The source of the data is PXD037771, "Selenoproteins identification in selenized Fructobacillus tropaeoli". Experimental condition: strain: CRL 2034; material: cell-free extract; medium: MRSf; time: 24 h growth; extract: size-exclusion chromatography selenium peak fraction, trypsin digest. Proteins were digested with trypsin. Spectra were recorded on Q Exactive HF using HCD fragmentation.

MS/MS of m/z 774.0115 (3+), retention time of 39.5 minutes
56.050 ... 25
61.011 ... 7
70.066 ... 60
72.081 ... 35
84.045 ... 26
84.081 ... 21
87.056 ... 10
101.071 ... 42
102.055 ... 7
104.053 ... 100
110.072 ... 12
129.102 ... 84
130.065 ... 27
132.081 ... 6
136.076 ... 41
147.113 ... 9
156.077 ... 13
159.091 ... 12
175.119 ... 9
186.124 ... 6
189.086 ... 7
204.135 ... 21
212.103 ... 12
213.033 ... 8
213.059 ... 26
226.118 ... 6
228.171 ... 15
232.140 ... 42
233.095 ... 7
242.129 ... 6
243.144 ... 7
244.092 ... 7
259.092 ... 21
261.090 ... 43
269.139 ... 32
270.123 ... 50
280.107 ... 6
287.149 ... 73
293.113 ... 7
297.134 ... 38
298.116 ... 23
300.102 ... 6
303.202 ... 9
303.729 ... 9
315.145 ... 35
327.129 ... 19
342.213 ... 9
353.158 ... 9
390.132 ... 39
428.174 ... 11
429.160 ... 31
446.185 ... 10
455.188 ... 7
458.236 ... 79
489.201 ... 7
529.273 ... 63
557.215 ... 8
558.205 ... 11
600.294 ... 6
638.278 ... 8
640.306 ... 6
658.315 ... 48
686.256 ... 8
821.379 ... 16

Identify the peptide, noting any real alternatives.
QWMEEVKNPNDQYEAPEGR (prob. 99%)

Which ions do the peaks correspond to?
P immonium (70.066) | V immonium (72.081) | E-H2O immonium (84.045) | K-NH3 immonium (84.081) | N immonium (87.056) | a1 (101.071) | E immonium (102.055) | M immonium (104.053) | Y immonium (136.076) | W immonium (159.091) | y1 (175.119) | NP internal (212.103) | VK internal (228.171) | y2 (232.140) | ME-CO internal (233.095) | KN internal (243.144) | DQ internal (244.092) | EE internal (259.092) | ME internal (261.090) | a2 (287.149) | YE internal (293.113) | b2-H2O (297.134) | b2-NH3 (298.116) | b2 (315.145) | PND internal (327.129) | VKN internal (342.213) | MEE internal (390.132) | b3-H2O (428.174) | b3-NH3 (429.160) | b3 (446.185) | PNDQ internal (455.188) | y4 (458.236) | MEEV internal (489.201) | y5 (529.273) | b4-H2O (557.215) | b4-NH3 (558.205) | y11 2+ (638.278) | y6-H2O (640.306) | y6 (658.315) | b5-H2O (686.256) | y7 (821.379)

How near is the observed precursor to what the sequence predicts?
By calculation the m/z is 774.0148, which means an error of -4.3 ppm.

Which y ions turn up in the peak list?
y1, y2, y4, y5, y6, y7 and y11.

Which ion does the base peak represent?
The ion M immonium accounts for m/z 104.053: the immonium ion of methionine.